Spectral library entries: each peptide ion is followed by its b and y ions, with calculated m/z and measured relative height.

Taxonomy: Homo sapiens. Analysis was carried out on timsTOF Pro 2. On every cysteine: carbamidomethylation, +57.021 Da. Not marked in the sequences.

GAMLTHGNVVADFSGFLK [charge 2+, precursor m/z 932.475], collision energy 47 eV
1. 260.1064,65 (b3)
2. 407.2653,42 (y3)
3. 464.2867,48 (y4)
4. 474.2381,36 (b5)
5. 551.3188,7 (y5)
6. 611.2970,71 (b6)
7. 668.3185,37 (b7)
8. 698.3872,27 (y6)
9. 813.4141,33 (y7)
10. 881.4298,36 (b9)
11. 884.4512,43 (y8)
12. 980.4982,100 (b10)
13. 983.5197,45 (y9)
14. 1051.5353,32 (b11)
15. 1082.5880,20 (y10)
16. 1166.5623,39 (b12)
17. 1196.6310,22 (y11)
18. 1253.6525,50 (y12)
19. 1313.6307,40 (b13)
20. 1390.7114,18 (y13)
21. 1400.6627,6 (b14)
22. 1457.6842,36 (b15)
23. 1491.7590,32 (y14)
24. 1604.7526,22 (b16)

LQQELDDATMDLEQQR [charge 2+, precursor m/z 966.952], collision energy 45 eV
1. 303.1775,82 (y2)
2. 370.2085,78 (b3)
3. 431.2361,40 (y3)
4. 499.2511,60 (b4)
5. 560.2787,80 (y4)
6. 612.3351,24 (b5)
7. 673.3628,64 (y5)
8. 727.3621,26 (b6)
9. 788.3897,100 (y6)
10. 913.4261,54 (b8)
11. 919.4302,61 (y7)
12. 1014.4738,41 (b9)
13. 1020.4778,88 (y8)
14. 1206.5419,53 (y10)
15. 1260.5413,9 (b11)
16. 1321.5688,41 (y11)
17. 1434.6530,12 (y12)
18. 1502.6680,42 (b13)
19. 1563.6956,31 (y13)

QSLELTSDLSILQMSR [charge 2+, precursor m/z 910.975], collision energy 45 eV
1. 329.1819,77 (b3)
2. 393.1915,72 (y3)
3. 458.2245,69 (b4)
4. 521.2501,76 (y4)
5. 571.3086,42 (b5)
6. 634.3341,100 (y5)
7. 672.3563,45 (b6)
8. 747.4182,44 (y6)
9. 834.4502,45 (y7)
10. 874.4153,48 (b8)
11. 947.5342,74 (y8)
12. 987.4993,37 (b9)
13. 1062.5612,40 (y9)
14. 1149.5933,37 (y10)
15. 1250.6409,58 (y11)
16. 1300.6995,20 (b12)
17. 1363.7250,55 (y12)
18. 1492.7676,37 (y13)
19. 1605.8517,35 (y14)

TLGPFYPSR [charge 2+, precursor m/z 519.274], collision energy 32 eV
1. 215.1390,6 (b2)
2. 262.1510,10 (y2)
3. 272.1605,6 (b3)
4. 359.2037,21 (y3)
5. 369.2133,8 (b4)
6. 522.2671,33 (y4)
7. 669.3355,46 (y5)
8. 766.3882,31 (y6)
9. 776.3978,6 (b7)
10. 823.4097,100 (y7)
11. 936.4938,6 (y8)

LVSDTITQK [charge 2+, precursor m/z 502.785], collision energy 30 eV
1. 213.1598,32 (b2)
2. 300.1918,32 (b3)
3. 376.2191,30 (y3)
4. 489.3031,18 (y4)
5. 590.3508,23 (y5)
6. 705.3777,24 (y6)
7. 792.4098,100 (y7)
8. 891.4782,49 (y8)

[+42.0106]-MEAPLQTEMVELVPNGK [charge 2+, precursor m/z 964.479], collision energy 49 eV
1. 303.1009,73 (b2)
2. 415.2299,70 (y4)
3. 471.1908,38 (b4)
4. 514.2984,80 (y5)
5. 627.3824,43 (y6)
6. 712.3334,23 (b6)
7. 756.4250,49 (y7)
8. 813.3811,84 (b7)
9. 855.4935,100 (y8)
10. 986.5339,55 (y9)
11. 1073.4642,49 (b9)
12. 1115.5765,55 (y10)
13. 1172.5326,63 (b10)
14. 1216.6241,75 (y11)
15. 1301.5752,33 (b11)
16. 1554.8196,63 (y14)

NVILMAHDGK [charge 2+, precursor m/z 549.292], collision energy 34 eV
1. 214.1186,75 (b2)
2. 327.2027,53 (b3)
3. 440.2867,62 (b4)
4. 456.2201,65 (y4)
5. 527.2573,36 (y5)
6. 571.3272,31 (b5)
7. 658.2977,60 (y6)
8. 771.3818,100 (y7)
9. 884.4658,36 (y8)
10. 894.4502,29 (b8)
11. 951.4717,52 (b9)
12. 983.5342,45 (y9)

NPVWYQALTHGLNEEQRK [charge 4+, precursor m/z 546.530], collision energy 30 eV
1. 431.2725,34 (y3)
2. 487.2567,44 (y8++)
3. 497.2507,43 (b4)
4. 555.7861,64 (y9++)
5. 560.3151,34 (y4)
6. 606.3100,49 (y10++)
7. 660.3140,32 (b5)
8. 662.8521,55 (y11++)
9. 698.3706,100 (y12++)
10. 762.3999,60 (y13++)
11. 803.4006,49 (y6)
12. 843.9315,70 (y14++)
13. 859.4097,55 (b7)
14. 916.4847,31 (y7)
15. 936.9712,55 (y15++)
16. 973.5062,37 (y8)
17. 1211.6127,33 (y10)

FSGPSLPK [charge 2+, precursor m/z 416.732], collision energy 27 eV
1. 235.1077,32 (b2)
2. 244.1656,50 (y2)
3. 357.2496,31 (y3)
4. 444.2816,21 (y4)
5. 541.3344,24 (y5)
6. 589.2980,36 (b6)
7. 598.3559,56 (y6)
8. 685.3879,100 (y7)
9. 686.3508,26 (b7)

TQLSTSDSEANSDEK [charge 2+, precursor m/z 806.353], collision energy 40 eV
1. 230.1135,93 (b2)
2. 343.1976,88 (b3)
3. 430.2296,43 (b4)
4. 478.2144,65 (y4)
5. 592.2573,20 (y5)
6. 618.3093,79 (b6)
7. 663.2944,49 (y6)
8. 733.3363,89 (b7)
9. 792.3370,66 (y7)
10. 879.3690,56 (y8)
11. 994.3960,45 (y9)
12. 1020.4480,9 (b10)
13. 1081.4280,41 (y10)
14. 1182.4757,100 (y11)
15. 1269.5077,60 (y12)
16. 1382.5918,69 (y13)

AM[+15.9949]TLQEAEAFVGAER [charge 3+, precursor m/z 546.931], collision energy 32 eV
1. 432.2201,71 (y4)
2. 433.2115,37 (b4)
3. 531.2885,100 (y5)
4. 561.2701,58 (b5)
5. 678.3569,72 (y6)
6. 690.3127,32 (b6)
7. 749.3940,54 (y7)
8. 761.3498,61 (b7)
9. 890.3924,98 (b8)
10. 949.4738,38 (y9)

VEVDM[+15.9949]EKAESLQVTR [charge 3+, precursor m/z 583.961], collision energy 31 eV
1. 229.1183,34 (b2)
2. 276.1666,34 (y2)
3. 375.2350,41 (y3)
4. 503.2936,17 (y4)
5. 580.8171,56 (y10++)
6. 616.3777,16 (y5)
7. 624.2949,58 (b11++)
8. 654.3348,85 (y11++)
9. 688.3241,60 (b12++)
10. 703.4097,37 (y6)
11. 711.8483,49 (y12++)
12. 719.2916,31 (b6)
13. 761.3825,100 (y13++)
14. 825.9038,44 (y14++)
15. 832.4523,35 (y7)
16. 847.3866,39 (b7)
17. 903.4894,30 (y8)
18. 918.4237,18 (b8)
19. 1031.5844,44 (y9)
20. 1047.4663,11 (b9)
21. 1160.6270,34 (y10)
22. 1375.6410,11 (b12)

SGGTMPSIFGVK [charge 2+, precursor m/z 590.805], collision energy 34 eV
1. 434.1704,49 (b5)
2. 450.2711,68 (y4)
3. 563.3552,31 (y5)
4. 618.2552,13 (b7)
5. 650.3872,39 (y6)
6. 731.3392,61 (b8)
7. 747.4399,100 (y7)
8. 878.4804,64 (y8)
9. 979.5281,28 (y9)
10. 1036.5496,50 (y10)
11. 1093.5710,22 (y11)

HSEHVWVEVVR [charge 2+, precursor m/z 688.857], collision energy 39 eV
1. 354.1408,41 (b3)
2. 373.2558,45 (y3)
3. 491.1997,45 (b4)
4. 502.2984,40 (y4)
5. 590.2681,44 (b5)
6. 601.3668,100 (y5)
7. 787.4461,72 (y6)
8. 875.4158,50 (b7)
9. 886.5145,22 (y7)
10. 1004.4584,32 (b8)
11. 1023.5734,13 (y8)
12. 1103.5269,36 (b9)
13. 1152.6160,34 (y9)
14. 1239.6481,41 (y10)